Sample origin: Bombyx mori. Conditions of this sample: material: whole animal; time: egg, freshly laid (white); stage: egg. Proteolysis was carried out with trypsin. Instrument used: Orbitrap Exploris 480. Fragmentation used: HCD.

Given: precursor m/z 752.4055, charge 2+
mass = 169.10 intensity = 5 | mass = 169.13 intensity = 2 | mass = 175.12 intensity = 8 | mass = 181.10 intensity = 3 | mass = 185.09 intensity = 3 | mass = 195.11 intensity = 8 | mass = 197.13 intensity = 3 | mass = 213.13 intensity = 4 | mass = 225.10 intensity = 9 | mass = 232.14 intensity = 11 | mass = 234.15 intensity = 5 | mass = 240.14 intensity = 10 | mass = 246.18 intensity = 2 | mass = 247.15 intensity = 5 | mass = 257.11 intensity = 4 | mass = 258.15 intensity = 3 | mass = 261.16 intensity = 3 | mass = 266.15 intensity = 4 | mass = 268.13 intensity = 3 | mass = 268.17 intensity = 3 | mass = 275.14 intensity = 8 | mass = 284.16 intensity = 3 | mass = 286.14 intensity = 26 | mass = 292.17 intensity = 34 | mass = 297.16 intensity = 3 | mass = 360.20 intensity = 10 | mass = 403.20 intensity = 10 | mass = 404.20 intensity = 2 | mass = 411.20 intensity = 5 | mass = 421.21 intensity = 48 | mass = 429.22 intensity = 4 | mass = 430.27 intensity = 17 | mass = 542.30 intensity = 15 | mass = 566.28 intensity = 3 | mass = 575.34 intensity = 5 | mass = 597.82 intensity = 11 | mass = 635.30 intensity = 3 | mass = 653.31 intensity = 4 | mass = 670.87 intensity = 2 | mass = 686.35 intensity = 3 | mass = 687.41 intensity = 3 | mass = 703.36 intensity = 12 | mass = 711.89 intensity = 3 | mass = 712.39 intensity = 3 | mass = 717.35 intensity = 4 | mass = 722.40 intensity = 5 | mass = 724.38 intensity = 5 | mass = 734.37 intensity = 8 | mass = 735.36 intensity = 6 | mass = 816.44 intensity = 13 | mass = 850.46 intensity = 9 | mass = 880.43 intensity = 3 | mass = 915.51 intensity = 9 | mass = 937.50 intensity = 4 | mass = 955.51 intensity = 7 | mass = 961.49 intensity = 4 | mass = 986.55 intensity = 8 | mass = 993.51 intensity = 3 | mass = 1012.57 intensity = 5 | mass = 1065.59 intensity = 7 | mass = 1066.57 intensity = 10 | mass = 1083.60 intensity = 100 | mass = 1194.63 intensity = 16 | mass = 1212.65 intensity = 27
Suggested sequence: YKEPAVIH[Carbamidomethyl]FQSK (70%); none of these (30%)
Measured neutral mass: 1502.796 Da
Fragment assignments: 234.15 = y2+ +SK, 703.36 = y5+ +H[Carbamidomethyl]FQ, 816.44 = y6+ +I, 915.51 = y7+ +V, 986.55 = y8+ +A, 1083.60 = y9+ +P, 542.30 = y9++, 1212.65 = y10+ +E, 670.87 = y11++ +K, 292.17 = b2+ +YK, 421.21 = b3+ +E, 1065.59 = y9-H2O+, 1066.57 = y9-NH3+, 1194.63 = y10-H2O+, 597.82 = y10-H2O++, 275.14 = b2-NH3+, 403.20 = b3-H2O+, 169.10 = int(PA), 240.14 = int(KE-H2O), 258.15 = int(KE), 268.17 = int(PAV), 722.40 = int(PAVIH[Carbamidomethyl]F)